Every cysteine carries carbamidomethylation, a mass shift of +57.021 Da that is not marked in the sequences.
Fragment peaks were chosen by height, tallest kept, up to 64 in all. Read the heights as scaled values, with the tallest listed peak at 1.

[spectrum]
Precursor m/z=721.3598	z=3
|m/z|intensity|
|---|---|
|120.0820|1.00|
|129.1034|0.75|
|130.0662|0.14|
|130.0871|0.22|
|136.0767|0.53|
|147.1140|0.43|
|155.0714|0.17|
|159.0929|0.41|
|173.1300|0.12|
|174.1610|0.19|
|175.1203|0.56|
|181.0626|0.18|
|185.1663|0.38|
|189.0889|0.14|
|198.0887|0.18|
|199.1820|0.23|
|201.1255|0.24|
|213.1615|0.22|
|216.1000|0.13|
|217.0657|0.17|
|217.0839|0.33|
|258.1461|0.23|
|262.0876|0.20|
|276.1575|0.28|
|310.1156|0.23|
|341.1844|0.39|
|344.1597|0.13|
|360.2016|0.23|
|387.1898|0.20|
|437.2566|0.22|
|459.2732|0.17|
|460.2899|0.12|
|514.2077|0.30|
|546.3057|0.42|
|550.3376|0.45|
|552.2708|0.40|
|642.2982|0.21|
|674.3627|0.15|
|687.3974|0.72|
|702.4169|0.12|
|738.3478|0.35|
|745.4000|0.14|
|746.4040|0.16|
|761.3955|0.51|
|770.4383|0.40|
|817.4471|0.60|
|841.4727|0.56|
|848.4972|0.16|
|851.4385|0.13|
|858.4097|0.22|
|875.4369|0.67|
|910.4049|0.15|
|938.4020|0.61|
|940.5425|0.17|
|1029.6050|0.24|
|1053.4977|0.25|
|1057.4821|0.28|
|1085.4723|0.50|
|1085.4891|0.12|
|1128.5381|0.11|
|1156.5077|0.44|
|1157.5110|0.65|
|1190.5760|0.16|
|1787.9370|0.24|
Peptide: SEITNQLSVSDINSQSVGGAR (near certain, 99%)
Mods: none
Chemical formula: C87H148N28O36
Theoretical neutral mass: 2161.0611 Da
Share of listed intensity explained: 21%
Cleavages seen: 11 of 20
Peak identities: 175.1203 y1+, 360.2016 y4+, 459.2732 y5+, 546.3057 y6+, 674.3627 y7+, 761.3955 y8+, 875.4369 y9+, 552.2708 y11++, 1190.5760 y12+, 745.4000 y15++, 217.0839 b2+, 858.4097 y9-NH3+, 189.0889 a2+, 344.1597 internal TNQ

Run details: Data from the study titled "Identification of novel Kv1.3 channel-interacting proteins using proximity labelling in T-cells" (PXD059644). The origin of the sample is Homo sapiens. Sample conditions: strain: Jurkat clone E6-1; material: cells; medium: RPMI-1640 with 10% FBS. Protease used: trypsin. The mass spectrometer used for acquisition was Q Exactive. Multiply charged fragments may be listed at their singly charged m/z, since the data were charge-deconvoluted.